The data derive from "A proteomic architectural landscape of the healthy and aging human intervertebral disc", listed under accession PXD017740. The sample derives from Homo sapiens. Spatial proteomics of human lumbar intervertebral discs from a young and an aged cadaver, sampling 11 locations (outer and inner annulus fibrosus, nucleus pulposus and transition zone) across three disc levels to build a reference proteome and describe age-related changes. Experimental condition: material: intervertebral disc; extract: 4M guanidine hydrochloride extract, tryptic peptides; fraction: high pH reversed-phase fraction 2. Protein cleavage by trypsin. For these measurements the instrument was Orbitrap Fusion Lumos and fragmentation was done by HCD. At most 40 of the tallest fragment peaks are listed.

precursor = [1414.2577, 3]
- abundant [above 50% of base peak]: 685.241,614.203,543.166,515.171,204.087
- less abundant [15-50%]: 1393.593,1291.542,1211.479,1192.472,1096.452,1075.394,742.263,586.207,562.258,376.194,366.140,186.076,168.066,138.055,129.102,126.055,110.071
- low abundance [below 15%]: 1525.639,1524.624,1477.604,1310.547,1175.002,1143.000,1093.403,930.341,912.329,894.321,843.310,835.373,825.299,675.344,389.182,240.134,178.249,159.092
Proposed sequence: C(+39.99)FDHAAGTSYVVGETWEKPYQGWMM(+15.99)VDC(+57.02)TC(+57.02)LGEGSGR 15%; else C(+39.99)FDHAAGTSYVVGETWEKPYQGWM(+15.99)MVDC(+57.02)TC(+57.02)LGEGSGR 15%
Too few site-determining ions to place the modification firmly.
Fragment assignments, assuming the first: 376.194 y4 | 562.258 y6 +GE | 675.344 y7 +L | 835.373 y8 +C(+57.02) | 1096.452 y10 +C(+57.02)T | 1211.479 y11 +D | 1310.547 y12 +V | 543.166 b4 | 614.203 b5 +A | 685.241 b6 +A | 742.263 b7 +G | 843.310 b8 +T | 930.341 b9 +S | 1093.403 b10 +Y | 1192.472 b11 +V | 1291.542 b12 +V | 1477.604 b14 +GE | 1393.593 y13-64 | 1524.624 y14-64 | 825.299 b8-18 | 912.329 b9-18 | 1075.394 b10-18 | 515.171 a4 | 586.207 a5 | 389.182 int PYQ | 110.071 immonium H | 159.092 immonium W | 1525.639 y14-64 13C